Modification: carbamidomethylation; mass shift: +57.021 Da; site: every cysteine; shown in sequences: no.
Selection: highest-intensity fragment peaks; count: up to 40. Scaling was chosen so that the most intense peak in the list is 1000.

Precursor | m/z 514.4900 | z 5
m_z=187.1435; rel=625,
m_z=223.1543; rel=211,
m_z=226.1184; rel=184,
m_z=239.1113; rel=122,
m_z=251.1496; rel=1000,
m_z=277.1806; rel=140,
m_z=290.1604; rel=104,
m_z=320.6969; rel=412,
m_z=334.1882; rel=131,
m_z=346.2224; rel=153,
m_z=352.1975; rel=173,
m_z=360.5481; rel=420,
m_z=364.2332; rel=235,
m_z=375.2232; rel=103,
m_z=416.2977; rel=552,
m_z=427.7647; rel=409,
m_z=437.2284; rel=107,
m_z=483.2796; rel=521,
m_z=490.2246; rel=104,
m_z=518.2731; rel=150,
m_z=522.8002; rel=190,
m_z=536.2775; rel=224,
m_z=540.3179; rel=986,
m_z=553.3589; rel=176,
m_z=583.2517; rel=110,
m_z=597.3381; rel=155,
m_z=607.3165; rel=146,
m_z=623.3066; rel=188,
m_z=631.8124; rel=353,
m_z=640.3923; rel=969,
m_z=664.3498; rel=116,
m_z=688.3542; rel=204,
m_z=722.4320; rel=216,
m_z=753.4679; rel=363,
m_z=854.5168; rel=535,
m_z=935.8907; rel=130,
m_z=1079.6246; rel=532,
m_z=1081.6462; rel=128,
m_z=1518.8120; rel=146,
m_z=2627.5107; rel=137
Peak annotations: [(416.2977, "y3 +LKR"), (553.3589, "y4 +H"), (277.1806, "y4++"), (640.3923, "y5 +S"), (320.6969, "y5++"), (753.4679, "y6 +L"), (854.5168, "y7 +T"), (427.7647, "y7++"), (1079.6246, "y9 +PQ"), (540.3179, "y9++"), (360.5481, "y9+++"), (352.1975, "b3 +TLH"), (631.8124, "b11++"), (688.3542, "b12++ +L"), (483.2796, "y8-NH3++"), (334.1882, "b3-H2O"), (536.2775, "b5-H2O"), (607.3165, "b6-H2O"), (623.3066, "b11-NH3++"), (187.1435, "a2"), (223.1543, "internal LH-CO"), (226.1184, "internal PQ"), (239.1113, "internal HT"), (251.1496, "internal LH"), (364.2332, "internal LHL"), (437.2284, "internal WLH")]
Best match: TLHTTASNWLHLIPQTLSHLKR isolated at M+1
Reliability: fairly confident, 90%
Monoisotopic mass: 2566.4132 Da | Matched intensity: 84% | Backbone bonds with an ion: 9 of 21 | Protein match: Cytoplasmic dynein 1 heavy chain 1 (DYNC1H1, Q14204) | Location: 4379-4400 | Measured neutral mass: 2567.414 Da (M+1 peak) | Stretches of unproven order: T1-H3, T4-H11, P14-Q15, L20-R22

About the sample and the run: Sample source (organism): Homo sapiens. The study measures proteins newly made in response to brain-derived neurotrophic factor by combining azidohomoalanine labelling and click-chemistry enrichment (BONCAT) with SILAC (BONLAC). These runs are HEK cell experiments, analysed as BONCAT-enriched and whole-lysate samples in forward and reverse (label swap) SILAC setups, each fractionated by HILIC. Conditions of this sample: material: cultured cells; fraction: HILIC fraction 11. The proteins underwent trypsin digestion. Fragmentation by HCD.